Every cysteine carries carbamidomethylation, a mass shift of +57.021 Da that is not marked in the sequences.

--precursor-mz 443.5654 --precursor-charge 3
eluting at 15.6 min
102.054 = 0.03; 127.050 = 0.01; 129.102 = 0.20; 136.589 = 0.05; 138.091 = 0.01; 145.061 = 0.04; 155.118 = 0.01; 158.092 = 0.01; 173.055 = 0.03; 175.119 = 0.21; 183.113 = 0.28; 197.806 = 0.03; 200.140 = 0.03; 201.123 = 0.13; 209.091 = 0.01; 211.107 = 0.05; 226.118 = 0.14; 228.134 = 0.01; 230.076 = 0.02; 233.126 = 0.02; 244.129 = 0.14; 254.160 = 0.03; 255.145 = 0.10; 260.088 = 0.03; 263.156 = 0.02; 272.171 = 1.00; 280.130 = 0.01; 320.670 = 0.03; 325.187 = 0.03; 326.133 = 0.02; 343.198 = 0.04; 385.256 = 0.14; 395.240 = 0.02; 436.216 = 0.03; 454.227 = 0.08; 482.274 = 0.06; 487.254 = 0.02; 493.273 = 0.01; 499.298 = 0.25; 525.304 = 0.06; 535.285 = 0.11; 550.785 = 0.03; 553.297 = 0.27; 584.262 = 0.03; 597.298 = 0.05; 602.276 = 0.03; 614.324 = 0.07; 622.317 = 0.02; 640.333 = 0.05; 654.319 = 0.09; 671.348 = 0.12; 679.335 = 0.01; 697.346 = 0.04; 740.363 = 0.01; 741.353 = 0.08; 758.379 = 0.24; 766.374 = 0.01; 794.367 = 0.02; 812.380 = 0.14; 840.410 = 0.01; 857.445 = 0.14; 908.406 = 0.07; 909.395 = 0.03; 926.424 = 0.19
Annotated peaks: 175.119 (y1 +R), 272.171 (y2 +P), 136.589 (y2++), 385.256 (y3 +I), 499.298 (y4 +N), 614.324 (y5 +D), 671.348 (y6 +G), 758.379 (y7 +S), 857.445 (y8 +V), 493.273 (y9++ +K), 550.785 (y10++ +D), 158.092 (y1-NH3), 254.160 (y2-H2O), 255.145 (y2-NH3), 482.274 (y4-NH3), 597.298 (y5-NH3), 654.319 (y6-NH3), 740.363 (y7-H2O), 741.353 (y7-NH3), 211.107 (b2-H2O), 326.133 (b3-H2O), 454.227 (b4-H2O), 553.297 (b5-H2O), 640.333 (b6-H2O), 320.670 (b6-H2O++), 697.346 (b7-H2O), 812.380 (b8-H2O), 926.424 (b9-H2O), 102.054 (a1), 201.123 (a2), 127.050 (internal SG-H2O), 145.061 (internal SG), 173.055 (internal GD), 200.140 (internal NI-CO), 228.134 (internal NI), 230.076 (internal DN), 244.129 (internal DK), 260.088 (internal SGD), 325.187 (internal NIP), 343.198 (internal VDK)
Leading candidate: EVDKVSGDNIPR
How sure: very high
Modifications: none | Formula: C55H93N17O21 | Calculated mass: 1327.6732 Da | Matched intensity: 78% | Bonds covered: 10 of 11 | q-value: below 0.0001 | Source protein: PITH domain-containing protein (SMACR_05952, A0A8S8ZSY9) | Position in protein: 146-157 | Species: Sordaria macrospora | Observed mass: 1327.674 Da

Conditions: The specimen is from Sordaria macrospora. Conditions of this sample: strain: R19027 (wild type); genotype: wild type; genome: PRJNA391581; material: mycelium; time: 7 days; medium: BMM liquid medium; method: trypsin digestion, pH 8. The proteins had been digested by trypsin.